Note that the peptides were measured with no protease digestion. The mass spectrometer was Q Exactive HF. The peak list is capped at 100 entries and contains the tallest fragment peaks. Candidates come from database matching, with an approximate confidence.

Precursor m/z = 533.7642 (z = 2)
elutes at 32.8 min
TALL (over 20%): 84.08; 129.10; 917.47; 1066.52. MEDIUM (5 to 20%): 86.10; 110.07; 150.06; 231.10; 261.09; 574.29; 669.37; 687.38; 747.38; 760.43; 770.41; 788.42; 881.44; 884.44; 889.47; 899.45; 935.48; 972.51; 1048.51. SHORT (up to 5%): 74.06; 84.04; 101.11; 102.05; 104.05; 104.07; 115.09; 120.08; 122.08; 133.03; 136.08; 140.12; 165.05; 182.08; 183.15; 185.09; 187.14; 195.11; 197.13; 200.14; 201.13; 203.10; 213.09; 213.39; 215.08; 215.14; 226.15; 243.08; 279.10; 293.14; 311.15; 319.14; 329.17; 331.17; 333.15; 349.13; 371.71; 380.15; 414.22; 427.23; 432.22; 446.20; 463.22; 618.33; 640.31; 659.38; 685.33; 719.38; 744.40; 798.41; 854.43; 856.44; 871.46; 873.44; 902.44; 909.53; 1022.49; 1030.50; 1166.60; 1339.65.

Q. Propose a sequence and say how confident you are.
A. SSRDKLTEM
Estimated probability: 0.99

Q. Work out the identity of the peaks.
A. 150.06 [y1+] | 279.10 [y2+] | 380.15 [y3+] | 331.17 [b3+] | 446.20 [b4+] | 574.29 [b5+] | 687.38 [b6+] | 788.42 [b7+] | 917.47 [b8+] | 261.09 [y2-H2O+] | 669.37 [b6-H2O+] | 770.41 [b7-H2O+] | 899.45 [b8-H2O+] | 659.38 [a6+] | 760.43 [a7+] | 889.47 [a8+] | 1066.52 [prec+] | 74.06 [immonium T] | 84.04 [immonium E-H2O] | 84.08 [immonium K-NH3] | 86.10 [immonium L/I] | 101.11 [immonium K] | 102.05 [immonium E] | 104.05 [immonium M]

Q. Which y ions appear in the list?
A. y1, y2 and y3.

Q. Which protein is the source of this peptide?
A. FUN14 domain-containing protein 2 (FUNDC2, Q9BWH2, Homo sapiens), residues 31 to 39.